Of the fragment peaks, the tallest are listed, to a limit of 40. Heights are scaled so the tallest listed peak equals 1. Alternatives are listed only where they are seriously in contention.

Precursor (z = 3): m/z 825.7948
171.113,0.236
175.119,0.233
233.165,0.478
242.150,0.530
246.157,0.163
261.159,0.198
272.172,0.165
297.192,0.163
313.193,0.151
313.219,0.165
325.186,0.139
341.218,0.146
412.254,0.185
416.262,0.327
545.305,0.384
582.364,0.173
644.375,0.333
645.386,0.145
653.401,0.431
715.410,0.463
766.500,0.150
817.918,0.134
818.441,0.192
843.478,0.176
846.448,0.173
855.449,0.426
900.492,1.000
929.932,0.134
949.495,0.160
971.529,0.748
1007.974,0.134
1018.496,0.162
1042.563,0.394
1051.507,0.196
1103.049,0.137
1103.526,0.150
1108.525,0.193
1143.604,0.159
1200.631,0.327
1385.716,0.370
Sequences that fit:
  GLAVGLAAIGPGIGQGTAAGQAVEGIAR, probability 99%
Modified residues: none
Formula: C107H183N33O34
Monoisotopic mass: 2474.3605 Da
Mass error: +0.8 ppm
Explained intensity: 68%
Backbone bonds with an ion: 19 of 27
Organism: Ectocarpus siliculosus
Measured neutral mass: 2474.363 Da
Peptide ends: one end was not made by the enzyme
Peak assignments:
171.113: b2+
175.119: y1+
242.150: b3+
246.157: y2+
325.186: int. IGPG
341.218: b4+
416.262: y4+
545.305: y5+
582.364: b7+
644.375: y6+
653.401: b8+
715.410: y7+
843.478: y8+
846.448: y19-H2O++
855.449: y19++
900.492: y9+
971.529: y10+
1042.563: y11+
1143.604: y12+
1200.631: y13+
1385.716: y15+

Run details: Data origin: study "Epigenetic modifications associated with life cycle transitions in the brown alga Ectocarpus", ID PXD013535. Sample organism: Ectocarpus siliculosus. Sample details: strain: Ec32; material: histones from isolated nuclei; extract: acid-extracted histones, SDS-PAGE gel band, protease digest. Protein cleavage by trypsin. Acquisition: HCD on Q Exactive HF-X.